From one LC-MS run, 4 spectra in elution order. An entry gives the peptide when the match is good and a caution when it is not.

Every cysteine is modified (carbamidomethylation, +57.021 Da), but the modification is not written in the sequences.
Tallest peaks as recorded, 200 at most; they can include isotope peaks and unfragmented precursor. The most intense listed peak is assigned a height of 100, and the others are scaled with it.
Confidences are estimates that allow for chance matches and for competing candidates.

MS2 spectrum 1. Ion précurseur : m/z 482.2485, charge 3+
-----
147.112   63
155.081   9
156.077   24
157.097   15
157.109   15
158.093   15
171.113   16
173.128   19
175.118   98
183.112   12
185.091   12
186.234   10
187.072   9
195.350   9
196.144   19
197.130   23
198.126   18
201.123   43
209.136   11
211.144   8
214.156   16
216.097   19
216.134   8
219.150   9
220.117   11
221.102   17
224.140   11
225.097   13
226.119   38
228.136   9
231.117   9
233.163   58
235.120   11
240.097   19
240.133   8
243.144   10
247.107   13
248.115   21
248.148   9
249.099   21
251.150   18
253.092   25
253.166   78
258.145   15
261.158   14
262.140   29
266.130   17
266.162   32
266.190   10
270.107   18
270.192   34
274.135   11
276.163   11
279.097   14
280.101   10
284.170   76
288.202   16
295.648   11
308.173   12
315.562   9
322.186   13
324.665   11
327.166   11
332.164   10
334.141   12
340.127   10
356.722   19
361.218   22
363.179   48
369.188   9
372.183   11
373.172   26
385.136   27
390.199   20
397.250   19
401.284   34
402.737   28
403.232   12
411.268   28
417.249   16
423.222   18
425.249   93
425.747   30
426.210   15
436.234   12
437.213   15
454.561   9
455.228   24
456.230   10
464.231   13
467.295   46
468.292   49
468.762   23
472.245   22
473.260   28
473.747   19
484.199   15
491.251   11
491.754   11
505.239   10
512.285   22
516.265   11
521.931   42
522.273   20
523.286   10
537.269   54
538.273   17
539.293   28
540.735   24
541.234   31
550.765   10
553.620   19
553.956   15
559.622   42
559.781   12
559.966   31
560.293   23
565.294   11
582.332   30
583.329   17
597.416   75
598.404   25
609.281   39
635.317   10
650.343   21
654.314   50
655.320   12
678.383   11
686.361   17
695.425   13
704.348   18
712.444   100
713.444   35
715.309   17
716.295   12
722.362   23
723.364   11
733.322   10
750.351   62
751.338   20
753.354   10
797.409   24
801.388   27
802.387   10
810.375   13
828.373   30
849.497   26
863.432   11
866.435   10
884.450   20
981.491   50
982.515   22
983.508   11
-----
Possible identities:
1) TPQHPSFLFQDK (0.90)
Modifications: none; Precursor error: +6.2 ppm; Bonds covered: 9 of 11; Protein match: Galectin-3-binding protein (LGALS3BP, Q08380); Measured neutral mass: 1443.724 Da
What each peak is: 147.112 y1 | 171.113 a2 | 262.140 y2 | 327.166 b3 | 372.183 y3-H2O | 373.172 y3-NH3 | 390.199 y3 | 464.231 b4 | 491.251 y8^2 | 491.754 y8^2+i | 537.269 y4 | 538.273 y4+i | 559.781 y9^2 | 650.343 y5 | 797.409 y6 | 866.435 y7-H2O | 884.450 y7 | 981.491 y8

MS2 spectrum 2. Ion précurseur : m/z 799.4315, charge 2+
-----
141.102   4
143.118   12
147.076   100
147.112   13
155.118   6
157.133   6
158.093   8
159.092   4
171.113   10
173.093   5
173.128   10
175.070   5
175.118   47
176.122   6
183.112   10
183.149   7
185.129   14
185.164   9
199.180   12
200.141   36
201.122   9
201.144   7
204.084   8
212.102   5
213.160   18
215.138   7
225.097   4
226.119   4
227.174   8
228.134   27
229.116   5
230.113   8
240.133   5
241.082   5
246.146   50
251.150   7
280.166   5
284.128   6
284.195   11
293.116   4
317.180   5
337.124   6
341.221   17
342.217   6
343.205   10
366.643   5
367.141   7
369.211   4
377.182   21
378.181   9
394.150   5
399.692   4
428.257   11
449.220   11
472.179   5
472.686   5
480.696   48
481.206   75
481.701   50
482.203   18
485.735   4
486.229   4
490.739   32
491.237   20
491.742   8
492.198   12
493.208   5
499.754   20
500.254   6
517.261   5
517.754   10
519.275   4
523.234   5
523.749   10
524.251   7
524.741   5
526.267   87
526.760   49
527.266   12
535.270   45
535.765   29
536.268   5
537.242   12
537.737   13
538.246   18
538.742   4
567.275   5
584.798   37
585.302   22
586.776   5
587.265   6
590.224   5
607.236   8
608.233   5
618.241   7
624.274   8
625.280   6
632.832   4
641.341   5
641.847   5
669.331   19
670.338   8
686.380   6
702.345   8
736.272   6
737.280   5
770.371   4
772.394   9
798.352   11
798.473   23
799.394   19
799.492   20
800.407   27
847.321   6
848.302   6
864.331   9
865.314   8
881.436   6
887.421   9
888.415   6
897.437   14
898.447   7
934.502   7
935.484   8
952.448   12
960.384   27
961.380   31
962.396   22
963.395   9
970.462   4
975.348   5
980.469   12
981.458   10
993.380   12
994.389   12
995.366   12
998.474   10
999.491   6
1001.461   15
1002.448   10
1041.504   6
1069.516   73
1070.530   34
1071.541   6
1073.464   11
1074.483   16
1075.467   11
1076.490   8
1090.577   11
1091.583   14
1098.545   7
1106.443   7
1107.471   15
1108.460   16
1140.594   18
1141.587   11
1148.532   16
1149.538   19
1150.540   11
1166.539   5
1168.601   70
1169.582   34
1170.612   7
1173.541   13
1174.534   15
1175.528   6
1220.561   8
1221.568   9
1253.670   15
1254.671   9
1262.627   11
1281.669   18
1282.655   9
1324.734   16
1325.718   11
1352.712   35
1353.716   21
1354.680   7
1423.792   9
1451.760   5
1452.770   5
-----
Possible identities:
1) SVRPNDEVTAVLAVQ (0.99)
Modifications: none; Precursor error: +0.8 ppm; Bonds covered: 10 of 14; Protein match: Prolactin-inducible protein (PIP, P12273); Measured neutral mass: 1596.848 Da
What each peak is: 147.076 y1 | 228.134 y2-H2O | 229.116 y2-NH3 | 246.146 y2 | 284.195 internal AVL | 317.180 y3 | 343.205 b3 | 399.692 b7^2 | 449.220 b8^2 | 490.739 b9-H2O^2 | 491.237 b9-H2O^2+i | 491.742 b9-H2O^2+2i | 499.754 b9^2 | 500.254 b9^2+i | 526.267 b10-H2O^2 | 526.760 b10-NH3^2 | 527.266 b10-NH3^2+i | 535.270 b10^2 | 584.798 b11^2 | 585.302 b11^2+i | 632.832 b12-NH3^2 | 641.341 b12^2 | 641.847 b12^2+i | 669.331 b6 | 670.338 b6+i | 897.437 b8 | 898.447 b8+i | 980.469 b9-H2O | 981.458 b9-NH3 | 998.474 b9 | 1069.516 b10 | 1140.594 y11-H2O | 1168.601 b11 | 1281.669 b12 | 1352.712 b13 | 1353.716 b13+i | 1423.792 a14 | 1451.760 b14 | 1452.770 b14+i

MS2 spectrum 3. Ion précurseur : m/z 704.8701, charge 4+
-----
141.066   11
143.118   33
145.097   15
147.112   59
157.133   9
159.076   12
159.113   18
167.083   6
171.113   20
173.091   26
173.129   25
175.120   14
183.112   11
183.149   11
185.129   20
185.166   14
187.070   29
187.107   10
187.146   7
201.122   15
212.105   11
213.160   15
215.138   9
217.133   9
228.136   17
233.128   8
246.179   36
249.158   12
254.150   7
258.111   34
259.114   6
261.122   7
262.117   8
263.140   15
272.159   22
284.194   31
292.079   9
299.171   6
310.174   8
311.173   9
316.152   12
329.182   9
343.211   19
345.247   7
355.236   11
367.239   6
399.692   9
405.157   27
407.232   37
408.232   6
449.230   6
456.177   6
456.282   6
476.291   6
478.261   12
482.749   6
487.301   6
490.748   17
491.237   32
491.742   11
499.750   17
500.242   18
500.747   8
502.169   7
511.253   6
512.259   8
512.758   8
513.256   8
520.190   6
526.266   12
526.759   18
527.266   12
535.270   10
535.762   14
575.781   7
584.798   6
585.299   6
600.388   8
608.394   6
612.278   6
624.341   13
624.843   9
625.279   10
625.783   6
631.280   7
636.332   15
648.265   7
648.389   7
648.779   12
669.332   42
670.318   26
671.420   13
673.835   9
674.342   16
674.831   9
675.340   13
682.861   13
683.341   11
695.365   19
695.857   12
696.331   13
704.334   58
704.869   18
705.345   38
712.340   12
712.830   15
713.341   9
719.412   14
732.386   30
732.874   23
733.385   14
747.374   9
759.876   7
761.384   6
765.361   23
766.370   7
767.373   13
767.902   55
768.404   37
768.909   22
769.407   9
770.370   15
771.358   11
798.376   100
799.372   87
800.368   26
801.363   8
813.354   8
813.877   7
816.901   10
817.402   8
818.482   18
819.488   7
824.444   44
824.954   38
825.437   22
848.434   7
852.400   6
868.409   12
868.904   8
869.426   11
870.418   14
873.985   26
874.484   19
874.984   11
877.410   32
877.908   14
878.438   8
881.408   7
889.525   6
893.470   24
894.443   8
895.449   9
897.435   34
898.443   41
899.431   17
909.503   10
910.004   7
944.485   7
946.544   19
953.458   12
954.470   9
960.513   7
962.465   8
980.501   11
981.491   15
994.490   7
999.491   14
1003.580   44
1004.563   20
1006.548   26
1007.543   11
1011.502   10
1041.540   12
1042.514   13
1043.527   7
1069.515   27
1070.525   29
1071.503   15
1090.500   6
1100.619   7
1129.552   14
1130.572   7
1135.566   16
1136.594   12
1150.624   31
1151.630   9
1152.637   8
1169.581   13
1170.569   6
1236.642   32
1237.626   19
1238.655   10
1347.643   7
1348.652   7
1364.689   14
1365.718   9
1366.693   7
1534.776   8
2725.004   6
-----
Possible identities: not identified
Measured neutral mass: 2815.451 Da

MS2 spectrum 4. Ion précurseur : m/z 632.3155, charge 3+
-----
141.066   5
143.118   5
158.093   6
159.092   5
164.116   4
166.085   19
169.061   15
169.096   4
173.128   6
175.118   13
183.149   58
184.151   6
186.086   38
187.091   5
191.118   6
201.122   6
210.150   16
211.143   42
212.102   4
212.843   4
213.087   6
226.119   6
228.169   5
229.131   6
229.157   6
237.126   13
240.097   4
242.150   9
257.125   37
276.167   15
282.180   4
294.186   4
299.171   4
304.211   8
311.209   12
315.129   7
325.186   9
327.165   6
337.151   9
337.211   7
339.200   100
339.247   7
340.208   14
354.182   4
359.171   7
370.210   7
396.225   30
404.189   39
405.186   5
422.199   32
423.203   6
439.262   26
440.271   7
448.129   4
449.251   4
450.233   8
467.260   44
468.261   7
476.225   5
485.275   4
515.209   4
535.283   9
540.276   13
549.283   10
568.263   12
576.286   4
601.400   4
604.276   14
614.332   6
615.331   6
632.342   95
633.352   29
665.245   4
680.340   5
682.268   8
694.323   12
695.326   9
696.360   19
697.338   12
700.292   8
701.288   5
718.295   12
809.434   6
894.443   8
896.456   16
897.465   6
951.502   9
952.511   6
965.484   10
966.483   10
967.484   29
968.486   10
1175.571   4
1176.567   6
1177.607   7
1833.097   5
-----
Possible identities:
1) GQETSTNPIASIFAW(+15.99)TR (0.70)
Measured neutral mass: 1893.925 Da
What each peak is: 158.093 a2 | 159.092 imm W | 169.061 b2-NH3 | 175.118 y1 | 186.086 b2 | 187.091 b2+i | 276.167 y2 | 315.129 b3 | 549.283 y4 | 696.360 y5 | 700.292 b7-H2O | 718.295 b7 | 809.434 y6 | 896.456 y7 | 897.465 y7+i | 967.484 y8 | 968.486 y8+i | 1177.607 y10

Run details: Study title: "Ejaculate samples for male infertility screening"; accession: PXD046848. Species sampled: Homo sapiens. Recorded for this sample: material: seminal plasma; clinical group: healthy normozoospermic fertile. The sample was digested using trypsin. Analysis was carried out on Q Exactive HF.